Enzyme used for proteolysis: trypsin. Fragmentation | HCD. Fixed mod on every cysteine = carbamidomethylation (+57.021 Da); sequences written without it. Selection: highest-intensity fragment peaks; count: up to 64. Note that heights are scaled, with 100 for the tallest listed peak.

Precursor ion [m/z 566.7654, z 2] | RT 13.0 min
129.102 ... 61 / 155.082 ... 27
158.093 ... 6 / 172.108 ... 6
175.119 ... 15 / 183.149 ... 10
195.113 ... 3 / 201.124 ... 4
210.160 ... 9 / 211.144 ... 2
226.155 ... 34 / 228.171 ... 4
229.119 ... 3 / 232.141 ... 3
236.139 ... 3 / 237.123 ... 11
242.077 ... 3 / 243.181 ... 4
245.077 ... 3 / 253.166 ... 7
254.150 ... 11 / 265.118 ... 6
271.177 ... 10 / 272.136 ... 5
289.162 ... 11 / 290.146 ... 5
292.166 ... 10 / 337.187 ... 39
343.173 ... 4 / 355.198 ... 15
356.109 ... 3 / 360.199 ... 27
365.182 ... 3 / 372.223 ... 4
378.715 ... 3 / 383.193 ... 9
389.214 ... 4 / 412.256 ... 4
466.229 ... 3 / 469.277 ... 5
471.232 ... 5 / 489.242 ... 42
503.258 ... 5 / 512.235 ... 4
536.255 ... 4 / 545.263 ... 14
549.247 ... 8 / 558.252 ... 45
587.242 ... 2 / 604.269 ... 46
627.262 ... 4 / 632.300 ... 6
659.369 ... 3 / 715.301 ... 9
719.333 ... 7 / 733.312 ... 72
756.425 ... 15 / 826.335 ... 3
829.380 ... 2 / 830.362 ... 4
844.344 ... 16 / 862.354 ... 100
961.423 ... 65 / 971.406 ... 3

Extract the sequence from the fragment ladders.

The precursor has m/z 566.7654 and charge 2+, which gives a neutral mass of 1131.516 Da.

y series, C-terminal end first, starting from the mass of water plus a proton (19.018):
y1 175.119: +156.101 = R
y2 232.141: +57.022 = G
y3 289.162: +57.021 = G
y4 360.199: +71.037 = A
y5 489.242: +129.043 = E
y6 604.269: +115.027 = D
y7 733.312: +129.043 = E
y8 862.354: +129.042 = E
y9 961.423: +99.069 = V
Step from the final y ion to the whole peptide (MH+): 171.10 = K with the terminal +43.01

In the b series, reading runs from the N-terminus and begins at a proton (1.007):
b1 172.108: +171.101 = K with the terminal +43.01
b2 271.177: +99.069 = V

Matched peptide: (carb)-KVEEDEAGGR. Calculated mass: 1131.516 Da.

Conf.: confident, 99%
Fragment matches:
862.354,y8
733.312,y7
961.423,y9
604.269,y6
558.252,prec-NH3^2
489.242,y5
360.199,y4
844.344,y8-H2O
175.119,y1
289.162,y3
254.150,b2-NH3
271.177,b2
715.301,y7-H2O
383.193,b3-NH3
253.166,b2-H2O
158.093,y1-NH3
172.108,b1
272.136,y3-NH3
471.232,y5-H2O
343.173,y4-NH3
243.181,a2
627.262,b5-NH3
372.223,a3
512.235,b4-NH3
201.124,int VE-CO
229.119,int VE
245.077,int ED
232.141,y2
587.242,y6-NH3